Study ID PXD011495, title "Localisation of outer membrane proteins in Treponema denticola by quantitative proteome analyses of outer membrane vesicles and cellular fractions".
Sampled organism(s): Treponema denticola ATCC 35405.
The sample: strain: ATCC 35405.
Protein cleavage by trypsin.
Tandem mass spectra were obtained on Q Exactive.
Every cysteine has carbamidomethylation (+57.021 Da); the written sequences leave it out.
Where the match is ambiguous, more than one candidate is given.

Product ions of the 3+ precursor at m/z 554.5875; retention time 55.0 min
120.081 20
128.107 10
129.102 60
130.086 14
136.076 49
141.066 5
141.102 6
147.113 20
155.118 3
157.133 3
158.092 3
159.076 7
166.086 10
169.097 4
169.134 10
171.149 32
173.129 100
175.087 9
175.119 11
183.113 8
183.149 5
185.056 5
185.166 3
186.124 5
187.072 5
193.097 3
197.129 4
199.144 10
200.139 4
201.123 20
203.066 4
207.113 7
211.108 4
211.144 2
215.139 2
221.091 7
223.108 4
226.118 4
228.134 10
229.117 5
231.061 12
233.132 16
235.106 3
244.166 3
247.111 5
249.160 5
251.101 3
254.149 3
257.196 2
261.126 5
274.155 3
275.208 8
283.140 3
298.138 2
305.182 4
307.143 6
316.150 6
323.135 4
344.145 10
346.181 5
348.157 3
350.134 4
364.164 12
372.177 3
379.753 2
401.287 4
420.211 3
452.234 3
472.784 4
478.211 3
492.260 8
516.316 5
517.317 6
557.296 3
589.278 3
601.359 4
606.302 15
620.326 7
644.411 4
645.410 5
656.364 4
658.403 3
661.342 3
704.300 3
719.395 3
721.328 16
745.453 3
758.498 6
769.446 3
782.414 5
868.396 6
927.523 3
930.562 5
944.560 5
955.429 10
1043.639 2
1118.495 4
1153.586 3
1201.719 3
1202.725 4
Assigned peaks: 147.113: y1; 307.143: y2; 364.164: y3; 492.260: y4; 606.302: y5; 721.328: y6; 868.396: y7; 955.429: y8; 1118.495: y9; 201.123: b2; 316.150: b3; 129.102: y1-18; 130.086: y1-17; 589.278: y5-17; 704.300: y6-17; 183.113: b2-18; 298.138: b3-18; 173.129: a2; 186.124: internal-KG; 203.066: internal-DD-28; 207.113: internal-SF-28; 223.108: internal-YS-28; 229.117: internal-ID; 231.061: internal-DD; 235.106: internal-SF; 251.101: internal-YS; 344.145: internal-IDD; 120.081: imm F; 136.076: imm Y
Call: SIDDLYSFDNKGCK, confident, 99%
PTMs: only the fixed ones
Chemical formula: C71H108N18O26S
Calculated monoisotopic mass: 1660.7403 Da
Error: +0.2 ppm
Protein: Glycine cleavage system P protein, subunit 1 (gcvP1, Q73M84)
Taxon: Treponema denticola
Neutral mass: 1660.741 Da
Looks chimeric with: YGELKDILR/2 at m/z 553.81, with 175.119: y1; 221.091: b2; 350.134: b3; 401.287: y3; 516.316: y4; 644.411: y5